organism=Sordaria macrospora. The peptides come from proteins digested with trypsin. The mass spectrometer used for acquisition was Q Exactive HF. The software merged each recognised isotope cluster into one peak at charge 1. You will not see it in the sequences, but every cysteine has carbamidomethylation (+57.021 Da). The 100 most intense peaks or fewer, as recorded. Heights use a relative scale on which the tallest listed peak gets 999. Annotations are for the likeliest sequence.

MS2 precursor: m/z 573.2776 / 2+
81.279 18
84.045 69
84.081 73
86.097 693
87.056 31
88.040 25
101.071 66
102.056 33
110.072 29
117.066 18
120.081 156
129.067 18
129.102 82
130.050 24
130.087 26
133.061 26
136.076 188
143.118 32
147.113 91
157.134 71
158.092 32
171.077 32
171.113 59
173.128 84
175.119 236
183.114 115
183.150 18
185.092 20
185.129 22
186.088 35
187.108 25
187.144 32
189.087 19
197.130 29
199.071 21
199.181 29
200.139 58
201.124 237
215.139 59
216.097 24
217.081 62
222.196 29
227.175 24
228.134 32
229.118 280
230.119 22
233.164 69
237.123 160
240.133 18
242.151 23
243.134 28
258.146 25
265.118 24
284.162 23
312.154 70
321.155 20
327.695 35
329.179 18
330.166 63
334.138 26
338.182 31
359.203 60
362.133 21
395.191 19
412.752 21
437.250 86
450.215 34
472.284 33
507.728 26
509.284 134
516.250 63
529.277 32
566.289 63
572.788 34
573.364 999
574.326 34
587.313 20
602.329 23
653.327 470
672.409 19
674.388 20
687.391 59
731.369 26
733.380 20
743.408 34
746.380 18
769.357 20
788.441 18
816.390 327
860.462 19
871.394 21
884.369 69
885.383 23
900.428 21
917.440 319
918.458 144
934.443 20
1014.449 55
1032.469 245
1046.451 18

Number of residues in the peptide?
Residue count: 9.

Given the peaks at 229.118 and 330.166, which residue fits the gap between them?
The difference is 101.048, which corresponds to threonine (T), residue mass 101.048.

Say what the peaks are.
175.119 y1
338.182 y2
437.250 y3
566.289 y4
653.327 y5
816.390 y6
917.440 y7
1032.469 y8
229.118 b2
330.166 b3
158.092 y1-17
321.155 y2-17
450.215 y7-18(2+)
1014.449 y8-18
507.728 y8-18(2+)
312.154 b3-18
201.124 a2
189.087 DT-28 internal
199.071 DT-18 internal
217.081 DT internal
237.123 TY-28 internal
265.118 TY internal
84.045 immonium E-18
86.097 immonium L/I
88.040 immonium D
102.056 immonium E
136.076 immonium Y

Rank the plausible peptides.
LDTYSEVYR
P(correct): 99%